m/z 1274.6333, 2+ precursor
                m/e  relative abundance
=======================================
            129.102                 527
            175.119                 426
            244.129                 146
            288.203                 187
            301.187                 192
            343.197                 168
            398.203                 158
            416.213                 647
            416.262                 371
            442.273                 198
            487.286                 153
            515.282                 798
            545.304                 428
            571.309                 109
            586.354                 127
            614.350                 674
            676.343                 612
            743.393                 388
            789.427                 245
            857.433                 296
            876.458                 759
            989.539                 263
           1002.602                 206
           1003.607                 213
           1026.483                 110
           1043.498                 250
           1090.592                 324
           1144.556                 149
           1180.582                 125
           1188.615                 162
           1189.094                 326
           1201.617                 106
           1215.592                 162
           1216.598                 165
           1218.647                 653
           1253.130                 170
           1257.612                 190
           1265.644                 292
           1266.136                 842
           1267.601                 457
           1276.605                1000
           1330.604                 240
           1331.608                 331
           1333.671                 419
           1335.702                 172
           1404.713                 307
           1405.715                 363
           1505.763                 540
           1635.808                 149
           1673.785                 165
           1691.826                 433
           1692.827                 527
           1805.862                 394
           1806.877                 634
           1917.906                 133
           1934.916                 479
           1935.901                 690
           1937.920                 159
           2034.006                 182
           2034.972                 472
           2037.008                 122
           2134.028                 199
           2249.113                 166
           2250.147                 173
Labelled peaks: y1+ 175.12, y2+ 288.20, y3+ 416.26, y4+ 545.30, y5+ 676.34, y6+ 789.43, y7+ 876.46, y8+ 989.54, y9+ 1090.59, y10+ 1218.65, y11+ 1333.67, y12+ 1404.71, y13+ 1505.76, y15+ 1691.83, y16+ 1805.86, y17+ 1934.92, b3+ 301.19, b4+ 416.21, b5+ 515.28, b6+ 614.35, b7+ 743.39, b8+ 857.43, b10+ 1043.50, b11+ 1144.56, b12+ 1215.59, b13+ 1330.60, y10-NH3+ 1201.62, b4-H2O+ 398.20, a5+ 487.29, a6+ 586.35, internal-KD 244.13, internal-KDV 343.20, b12+ iso1 1216.60, b13+ iso1 1331.61, y12+ iso1 1405.72, y15+ iso1 1692.83, y16+ iso1 1806.88
Candidate peptides:
1. TAKDVVENGETADQTLSLMEQLR - near certain
Modified residues: none; Explained intensity: 64%; Bond coverage: 19 of 22; Protein's organism: Homo sapiens; Neutral mass: 2547.252 Da; Order not fixed by the main ion series: T1-K3, G9-E10

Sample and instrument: The sample was prepared from Homo sapiens. Proteolysis was carried out with trypsin. How were the ions fragmented? By HCD.